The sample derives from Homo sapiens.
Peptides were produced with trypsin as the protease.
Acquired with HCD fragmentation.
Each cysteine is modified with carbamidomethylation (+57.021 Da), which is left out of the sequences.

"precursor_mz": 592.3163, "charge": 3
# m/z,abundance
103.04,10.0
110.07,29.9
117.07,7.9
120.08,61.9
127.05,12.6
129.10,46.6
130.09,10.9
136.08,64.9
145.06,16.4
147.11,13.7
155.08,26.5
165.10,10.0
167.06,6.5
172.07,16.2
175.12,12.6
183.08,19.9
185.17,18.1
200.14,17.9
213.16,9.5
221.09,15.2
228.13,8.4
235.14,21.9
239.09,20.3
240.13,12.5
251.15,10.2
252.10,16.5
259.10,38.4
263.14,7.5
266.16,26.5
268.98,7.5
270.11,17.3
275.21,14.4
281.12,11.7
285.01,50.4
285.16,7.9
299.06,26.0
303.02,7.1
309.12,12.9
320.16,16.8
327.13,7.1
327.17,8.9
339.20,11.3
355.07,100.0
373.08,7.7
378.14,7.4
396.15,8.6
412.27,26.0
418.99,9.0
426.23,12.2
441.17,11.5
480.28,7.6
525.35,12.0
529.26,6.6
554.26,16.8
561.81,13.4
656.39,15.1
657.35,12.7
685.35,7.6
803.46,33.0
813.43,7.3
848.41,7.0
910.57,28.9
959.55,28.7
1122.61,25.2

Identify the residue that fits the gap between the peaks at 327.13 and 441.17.
Delta = 114.04; match: asparagine (N) (residue mass 114.04).

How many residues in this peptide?
Length: 16 residues.

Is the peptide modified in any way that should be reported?
Yes, specifically cyclisation to pyroglutamate on the N-terminus.

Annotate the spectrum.
136.08 Imm-Y
120.08 Imm-F
129.10 y1-H2O
259.10 int SGN
803.46 y6
110.07 Imm-H
959.55 y8
266.16 int HK
155.08 a2
412.27 y3
1122.61 y9
235.14 int VY-CO
183.08 b2
185.17 int IV-CO
200.14 int NI-CO
270.11 b3
554.26 b6
320.16 int VYG
252.10 b3-H2O
145.06 int SG
172.07 int GN
656.39 y5
275.21 y2
147.11 y1
561.81 y9++
309.12 b4-H2O
127.05 int SG-H2O
525.35 y4
441.17 b5
130.09 y1-NH3
251.15 int LH
213.16 int IV
228.13 int NI
117.07 int SG-CO
285.16 int GNI
480.28 y8++
263.14 int VY
327.13 b4
529.26 int FMLH

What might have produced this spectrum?
[Gln->pyro-Glu]-QASGNIVYGVFMLHKK (0.99)

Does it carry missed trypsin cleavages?
Yes: after K15 (1 in all).

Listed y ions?
y1, y2, y3, y4, y5, y6, y8 and y9.

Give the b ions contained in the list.
b2, b3, b4, b5 and b6.

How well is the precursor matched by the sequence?
The calculated m/z comes out at 592.3151, for an error of +1.9 ppm.